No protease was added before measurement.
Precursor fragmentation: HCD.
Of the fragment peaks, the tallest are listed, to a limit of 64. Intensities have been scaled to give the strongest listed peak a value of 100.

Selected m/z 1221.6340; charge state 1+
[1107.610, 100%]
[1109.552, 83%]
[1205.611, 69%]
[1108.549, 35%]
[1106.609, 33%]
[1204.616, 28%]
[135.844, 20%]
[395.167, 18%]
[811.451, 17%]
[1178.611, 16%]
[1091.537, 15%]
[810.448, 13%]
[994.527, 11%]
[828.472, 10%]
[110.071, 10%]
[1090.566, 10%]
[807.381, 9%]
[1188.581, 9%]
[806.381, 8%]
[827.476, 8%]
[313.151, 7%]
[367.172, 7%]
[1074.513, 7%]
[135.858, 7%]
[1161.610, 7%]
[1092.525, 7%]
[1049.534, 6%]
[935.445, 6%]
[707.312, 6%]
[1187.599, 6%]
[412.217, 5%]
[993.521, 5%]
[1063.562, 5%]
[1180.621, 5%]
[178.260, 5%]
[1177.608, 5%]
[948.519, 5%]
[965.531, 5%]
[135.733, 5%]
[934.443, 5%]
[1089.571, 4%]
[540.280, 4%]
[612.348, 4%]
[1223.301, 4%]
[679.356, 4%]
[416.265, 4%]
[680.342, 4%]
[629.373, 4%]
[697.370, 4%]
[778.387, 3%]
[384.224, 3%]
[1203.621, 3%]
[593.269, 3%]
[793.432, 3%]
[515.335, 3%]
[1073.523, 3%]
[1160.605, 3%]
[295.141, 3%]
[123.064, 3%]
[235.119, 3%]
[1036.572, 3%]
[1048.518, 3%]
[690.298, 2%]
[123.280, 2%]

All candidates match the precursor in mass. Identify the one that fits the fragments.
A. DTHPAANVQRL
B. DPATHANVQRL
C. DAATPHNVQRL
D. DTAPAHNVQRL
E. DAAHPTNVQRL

E - DAAHPTNVQRL.

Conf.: 0.99
Assignments: 1106.609 y10+; 1204.616 precursor-NH3+; 395.167 b4+; 810.448 y7-NH3+; 110.071 immonium H; 806.381 b8+; 827.476 y7+; 313.151 int. PTN; 367.172 a4+; 707.312 b7+; 412.217 int. PTNV; 934.443 b9+; 1089.571 y10-NH3+; 540.280 int. PTNVQ; 612.348 y5-NH3+; 416.265 y3+; 629.373 y5+; 778.387 a8+; 1203.621 precursor-H2O+; 593.269 b6+; 515.335 y4+; 1073.523 b10-NH3+; 295.141 int. PTN-H2O